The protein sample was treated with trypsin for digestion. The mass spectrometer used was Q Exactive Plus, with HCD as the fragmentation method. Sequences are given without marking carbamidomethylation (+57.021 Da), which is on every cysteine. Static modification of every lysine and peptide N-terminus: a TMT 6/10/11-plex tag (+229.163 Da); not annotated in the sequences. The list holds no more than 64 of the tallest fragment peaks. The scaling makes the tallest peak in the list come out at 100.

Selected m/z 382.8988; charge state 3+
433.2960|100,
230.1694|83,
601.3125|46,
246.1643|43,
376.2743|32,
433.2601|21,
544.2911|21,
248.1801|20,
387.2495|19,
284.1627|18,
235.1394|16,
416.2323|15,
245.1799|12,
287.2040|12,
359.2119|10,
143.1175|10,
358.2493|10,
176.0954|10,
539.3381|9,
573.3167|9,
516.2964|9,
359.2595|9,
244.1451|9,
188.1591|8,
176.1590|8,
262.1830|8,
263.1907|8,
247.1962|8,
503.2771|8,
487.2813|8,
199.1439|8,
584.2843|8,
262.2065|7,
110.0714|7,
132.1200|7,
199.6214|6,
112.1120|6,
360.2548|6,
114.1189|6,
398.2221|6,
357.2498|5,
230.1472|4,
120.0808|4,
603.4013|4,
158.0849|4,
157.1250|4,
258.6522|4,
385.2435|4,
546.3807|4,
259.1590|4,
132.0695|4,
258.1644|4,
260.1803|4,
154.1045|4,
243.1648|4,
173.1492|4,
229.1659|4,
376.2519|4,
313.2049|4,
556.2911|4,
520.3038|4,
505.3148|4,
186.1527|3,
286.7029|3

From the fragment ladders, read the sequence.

Precursor record: m/z 382.8988 | charge 3+ | neutral mass 1145.675 Da.

Series: y; read from: C-terminus; start: water plus a proton (19.018):
y1 376.2743: +357.2565 = K(+229.16)
y2 433.2960: +57.0217 = G
y3 546.3807: +113.0847 = L/I
y4 603.4013: +57.0206 = G
Going from the last y ion to the whole peptide (MH+): 543.28 = a gap that this step does not resolve

With a proton (1.007) as the starting point, the b ladder from the N-terminus reads:
b1 359.2119: +358.2046 = E with the terminal +229.16
b2 416.2323: +57.0204 = G
b3 544.2911: +128.0588 = Q
b4 601.3125: +57.0214 = G
Subtract the last b ion from the whole peptide (MH+, less water): 527.36 = a gap that this step does not resolve

The peptide that matches is EGQGLGK, with a calculated mass of 1145.681 Da. The steps do not tell L from I, so the letters chosen there are not shown by the ladders.

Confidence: firm
Peaks accounted for:
m/z 433.30: y2+
m/z 230.17: intact tag
m/z 601.31: b4+
m/z 376.27: y1+
m/z 544.29: b3+
m/z 416.23: b2+
m/z 359.21: b1+
m/z 573.32: a4+
m/z 516.30: a3+
m/z 584.28: b4-NH3+
m/z 398.22: b2-H2O+
m/z 603.40: y4+
m/z 546.38: y3+